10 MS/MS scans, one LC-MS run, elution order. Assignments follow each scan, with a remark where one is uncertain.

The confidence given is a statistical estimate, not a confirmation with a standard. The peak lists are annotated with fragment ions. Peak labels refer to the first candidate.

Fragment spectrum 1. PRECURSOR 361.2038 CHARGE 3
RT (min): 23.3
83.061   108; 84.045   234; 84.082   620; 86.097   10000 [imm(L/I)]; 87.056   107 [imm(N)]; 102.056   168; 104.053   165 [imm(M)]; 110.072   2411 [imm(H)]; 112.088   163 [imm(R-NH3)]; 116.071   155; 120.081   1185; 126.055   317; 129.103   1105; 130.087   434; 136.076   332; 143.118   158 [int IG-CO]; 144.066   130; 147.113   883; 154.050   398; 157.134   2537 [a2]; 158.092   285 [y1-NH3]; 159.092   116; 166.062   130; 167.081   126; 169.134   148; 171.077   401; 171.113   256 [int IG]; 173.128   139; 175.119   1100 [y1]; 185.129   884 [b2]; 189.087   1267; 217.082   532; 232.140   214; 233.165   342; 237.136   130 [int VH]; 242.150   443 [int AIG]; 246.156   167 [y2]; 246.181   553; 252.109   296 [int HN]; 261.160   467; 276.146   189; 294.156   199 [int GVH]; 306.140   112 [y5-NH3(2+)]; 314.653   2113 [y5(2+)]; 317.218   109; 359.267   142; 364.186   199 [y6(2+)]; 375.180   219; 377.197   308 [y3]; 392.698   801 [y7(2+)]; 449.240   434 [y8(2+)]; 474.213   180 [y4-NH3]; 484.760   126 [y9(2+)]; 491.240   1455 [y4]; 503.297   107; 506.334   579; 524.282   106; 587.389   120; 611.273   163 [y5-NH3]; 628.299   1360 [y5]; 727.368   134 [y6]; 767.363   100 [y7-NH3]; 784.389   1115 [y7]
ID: LAIGVHNMAR
Est. probability: 0.90
Modified residues: none
Intensity explained: 70%
Bond coverage: 9 of 9
Measured neutral mass: 1080.590 Da
Residues whose order the peaks leave open: none

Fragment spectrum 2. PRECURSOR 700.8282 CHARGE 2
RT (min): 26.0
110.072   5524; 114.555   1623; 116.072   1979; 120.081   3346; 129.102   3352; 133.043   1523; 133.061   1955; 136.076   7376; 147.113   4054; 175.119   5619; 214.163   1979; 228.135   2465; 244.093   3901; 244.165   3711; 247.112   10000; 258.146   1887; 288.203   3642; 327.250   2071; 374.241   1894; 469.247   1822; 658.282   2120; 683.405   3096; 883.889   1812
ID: none found
Measured neutral mass: 1399.642 Da

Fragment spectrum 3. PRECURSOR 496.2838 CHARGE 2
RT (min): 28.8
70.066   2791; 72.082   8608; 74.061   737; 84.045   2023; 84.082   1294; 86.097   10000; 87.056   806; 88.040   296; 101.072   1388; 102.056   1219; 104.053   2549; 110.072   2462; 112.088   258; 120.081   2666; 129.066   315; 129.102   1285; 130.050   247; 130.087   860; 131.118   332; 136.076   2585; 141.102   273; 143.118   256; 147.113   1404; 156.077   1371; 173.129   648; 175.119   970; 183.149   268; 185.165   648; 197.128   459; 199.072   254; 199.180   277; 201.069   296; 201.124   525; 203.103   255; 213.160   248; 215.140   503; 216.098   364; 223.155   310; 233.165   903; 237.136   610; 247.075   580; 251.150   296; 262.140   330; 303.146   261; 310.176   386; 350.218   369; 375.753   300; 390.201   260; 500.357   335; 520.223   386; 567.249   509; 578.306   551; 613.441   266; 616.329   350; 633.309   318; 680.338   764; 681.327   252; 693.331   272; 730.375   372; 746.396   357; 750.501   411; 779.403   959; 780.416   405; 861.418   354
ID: no peptide assigned
Measured neutral mass: 990.553 Da

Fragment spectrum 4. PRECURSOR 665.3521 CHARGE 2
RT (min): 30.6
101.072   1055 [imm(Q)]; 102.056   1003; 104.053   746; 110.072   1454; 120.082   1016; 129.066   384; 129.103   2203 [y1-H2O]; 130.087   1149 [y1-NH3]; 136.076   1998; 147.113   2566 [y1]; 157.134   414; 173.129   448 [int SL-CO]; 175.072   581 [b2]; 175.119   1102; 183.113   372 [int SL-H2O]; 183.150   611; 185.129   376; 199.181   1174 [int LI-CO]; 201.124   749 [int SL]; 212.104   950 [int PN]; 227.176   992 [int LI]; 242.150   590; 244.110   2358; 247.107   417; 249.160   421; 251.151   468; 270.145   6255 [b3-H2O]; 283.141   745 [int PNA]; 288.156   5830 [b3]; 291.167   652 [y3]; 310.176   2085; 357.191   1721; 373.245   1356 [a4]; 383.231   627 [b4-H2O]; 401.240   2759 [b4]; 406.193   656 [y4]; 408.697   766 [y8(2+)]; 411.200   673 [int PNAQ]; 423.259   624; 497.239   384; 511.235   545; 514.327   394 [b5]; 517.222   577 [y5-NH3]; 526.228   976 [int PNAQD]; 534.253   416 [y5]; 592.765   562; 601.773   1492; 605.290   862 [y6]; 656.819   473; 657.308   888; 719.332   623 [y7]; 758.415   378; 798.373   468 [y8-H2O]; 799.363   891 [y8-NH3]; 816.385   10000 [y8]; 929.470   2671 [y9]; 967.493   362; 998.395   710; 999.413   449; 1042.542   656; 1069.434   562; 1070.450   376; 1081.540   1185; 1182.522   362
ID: SSLIIPNAQDSGK
Est. probability: 0.90
Modified residues: none
Intensity explained: 65%
Bond coverage: 10 of 12
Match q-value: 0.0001
Measured neutral mass: 1328.690 Da
Residues whose order the peaks leave open: S11-G12

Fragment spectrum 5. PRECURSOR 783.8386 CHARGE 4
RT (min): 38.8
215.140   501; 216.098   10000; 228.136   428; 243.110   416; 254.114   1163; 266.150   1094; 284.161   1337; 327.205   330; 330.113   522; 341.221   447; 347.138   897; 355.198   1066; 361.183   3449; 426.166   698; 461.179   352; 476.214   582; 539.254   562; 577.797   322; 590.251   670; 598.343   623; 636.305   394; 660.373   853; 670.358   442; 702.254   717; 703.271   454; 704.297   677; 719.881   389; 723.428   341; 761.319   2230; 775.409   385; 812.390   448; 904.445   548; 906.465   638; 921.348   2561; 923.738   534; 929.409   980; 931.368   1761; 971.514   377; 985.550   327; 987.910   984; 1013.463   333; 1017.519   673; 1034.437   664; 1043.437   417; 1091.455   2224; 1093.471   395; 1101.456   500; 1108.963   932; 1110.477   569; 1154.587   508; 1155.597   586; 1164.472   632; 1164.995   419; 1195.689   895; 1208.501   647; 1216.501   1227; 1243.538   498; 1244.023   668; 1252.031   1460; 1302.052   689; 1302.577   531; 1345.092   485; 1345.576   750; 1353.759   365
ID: no reliable match
Measured neutral mass: 3131.325 Da
Some peaks fit a peptide that may have been co-isolated: AGVLAHLEDIRDEK (2+), giving 228.136 b3, 341.221 b4, 906.465 b9, 1017.519 y8, 1154.587 y9

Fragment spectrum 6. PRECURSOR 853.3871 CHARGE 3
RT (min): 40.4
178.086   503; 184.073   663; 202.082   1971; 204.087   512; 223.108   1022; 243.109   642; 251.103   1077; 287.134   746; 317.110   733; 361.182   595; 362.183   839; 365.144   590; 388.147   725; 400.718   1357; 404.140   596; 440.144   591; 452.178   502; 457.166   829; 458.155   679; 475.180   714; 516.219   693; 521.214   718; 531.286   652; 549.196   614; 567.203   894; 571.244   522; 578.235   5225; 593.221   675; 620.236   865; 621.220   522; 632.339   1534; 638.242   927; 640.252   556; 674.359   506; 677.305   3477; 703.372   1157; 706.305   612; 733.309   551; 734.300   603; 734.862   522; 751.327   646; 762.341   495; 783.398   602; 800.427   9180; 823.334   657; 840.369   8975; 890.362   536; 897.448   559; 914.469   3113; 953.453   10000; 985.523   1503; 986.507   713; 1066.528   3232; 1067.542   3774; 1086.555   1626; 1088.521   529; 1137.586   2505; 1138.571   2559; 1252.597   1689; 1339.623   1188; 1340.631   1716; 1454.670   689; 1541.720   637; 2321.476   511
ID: no peptide assigned
Measured neutral mass: 2557.139 Da
Some peaks fit a peptide that may have been co-isolated: YSNSDAIIYVGC(cam)GER (2+), giving 251.103 b2, 361.182 y3, 365.144 b3, 452.178 b4, 521.214 y4, 567.203 b5, 578.235 y5, 638.242 b6, 677.305 y6, 751.327 b7, 840.369 y7, 953.453 y8, 1066.528 y9, 1252.597 y11, 1339.623 y12

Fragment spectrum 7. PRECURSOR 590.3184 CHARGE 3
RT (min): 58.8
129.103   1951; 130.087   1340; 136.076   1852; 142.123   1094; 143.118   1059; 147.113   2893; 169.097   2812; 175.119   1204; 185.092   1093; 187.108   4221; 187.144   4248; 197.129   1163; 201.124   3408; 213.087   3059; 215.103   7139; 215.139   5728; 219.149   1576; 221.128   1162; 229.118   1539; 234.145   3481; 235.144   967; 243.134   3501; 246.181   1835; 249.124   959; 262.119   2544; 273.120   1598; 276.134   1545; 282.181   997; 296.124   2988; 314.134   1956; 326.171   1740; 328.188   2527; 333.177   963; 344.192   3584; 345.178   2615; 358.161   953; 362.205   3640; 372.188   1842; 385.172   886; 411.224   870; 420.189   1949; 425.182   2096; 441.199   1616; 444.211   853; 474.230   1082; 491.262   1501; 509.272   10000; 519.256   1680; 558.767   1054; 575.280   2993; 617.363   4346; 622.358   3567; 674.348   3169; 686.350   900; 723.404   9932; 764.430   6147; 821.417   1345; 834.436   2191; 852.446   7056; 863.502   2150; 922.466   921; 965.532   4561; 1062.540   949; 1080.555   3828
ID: unknown
Measured neutral mass: 1767.933 Da
Some peaks fit a peptide that may have been co-isolated: FNYVLPDTFVNQGEK (3+), giving 147.113 y1, 262.119 b2, 333.177 y3, 425.182 b3, 575.280 y5, 674.348 y6, 821.417 y7, 922.466 y8

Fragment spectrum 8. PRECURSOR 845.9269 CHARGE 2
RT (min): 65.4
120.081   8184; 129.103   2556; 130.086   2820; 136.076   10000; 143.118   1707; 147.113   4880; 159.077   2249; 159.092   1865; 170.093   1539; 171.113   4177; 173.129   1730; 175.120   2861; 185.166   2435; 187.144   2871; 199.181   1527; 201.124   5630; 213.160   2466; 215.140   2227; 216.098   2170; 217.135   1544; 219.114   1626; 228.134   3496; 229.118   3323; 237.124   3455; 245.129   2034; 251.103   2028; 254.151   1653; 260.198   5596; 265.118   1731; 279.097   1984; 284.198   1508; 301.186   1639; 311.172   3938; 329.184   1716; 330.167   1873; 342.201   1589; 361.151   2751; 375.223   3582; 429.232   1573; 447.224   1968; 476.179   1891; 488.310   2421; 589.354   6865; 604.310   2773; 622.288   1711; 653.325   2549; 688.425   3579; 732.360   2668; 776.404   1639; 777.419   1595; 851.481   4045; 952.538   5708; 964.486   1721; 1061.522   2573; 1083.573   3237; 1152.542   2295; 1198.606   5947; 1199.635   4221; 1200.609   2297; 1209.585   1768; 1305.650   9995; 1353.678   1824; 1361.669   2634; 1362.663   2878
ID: no reliable match
Measured neutral mass: 1689.839 Da
Some peaks fit a peptide that may have been co-isolated: IGGTYDMTYVTLDIK (2+), giving 147.113 y1, 171.113 b2, 228.134 b3, 260.198 y2, 329.184 b4, 375.223 y3, 488.310 y4, 589.354 y5, 688.425 y6, 952.538 y8, 1083.573 y9, 1198.606 y10, 1361.669 y11

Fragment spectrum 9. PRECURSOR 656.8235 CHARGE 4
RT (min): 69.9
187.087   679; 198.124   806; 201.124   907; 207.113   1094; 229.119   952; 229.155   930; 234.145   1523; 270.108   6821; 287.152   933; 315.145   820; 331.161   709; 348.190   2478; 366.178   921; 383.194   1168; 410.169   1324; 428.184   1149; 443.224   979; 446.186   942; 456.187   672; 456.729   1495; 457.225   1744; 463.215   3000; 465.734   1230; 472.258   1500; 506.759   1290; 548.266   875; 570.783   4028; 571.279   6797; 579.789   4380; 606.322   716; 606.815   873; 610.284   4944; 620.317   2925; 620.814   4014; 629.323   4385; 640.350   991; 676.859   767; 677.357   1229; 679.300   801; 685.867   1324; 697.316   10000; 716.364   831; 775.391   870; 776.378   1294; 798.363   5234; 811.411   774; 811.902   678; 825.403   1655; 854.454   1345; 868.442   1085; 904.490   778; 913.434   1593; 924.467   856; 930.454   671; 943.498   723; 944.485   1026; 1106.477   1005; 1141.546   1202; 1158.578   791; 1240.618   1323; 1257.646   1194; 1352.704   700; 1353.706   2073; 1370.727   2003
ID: no confident match
Measured neutral mass: 2623.265 Da

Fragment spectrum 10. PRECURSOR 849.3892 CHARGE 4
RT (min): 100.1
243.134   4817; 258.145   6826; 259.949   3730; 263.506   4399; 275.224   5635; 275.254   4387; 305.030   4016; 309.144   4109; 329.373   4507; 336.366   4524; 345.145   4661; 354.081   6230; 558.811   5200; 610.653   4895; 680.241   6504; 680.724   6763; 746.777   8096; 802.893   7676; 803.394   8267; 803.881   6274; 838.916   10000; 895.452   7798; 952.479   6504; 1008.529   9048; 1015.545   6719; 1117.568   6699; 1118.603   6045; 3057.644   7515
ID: unidentified
Measured neutral mass: 3393.528 Da

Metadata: enzyme=trypsin. Peptide fragmentation: HCD.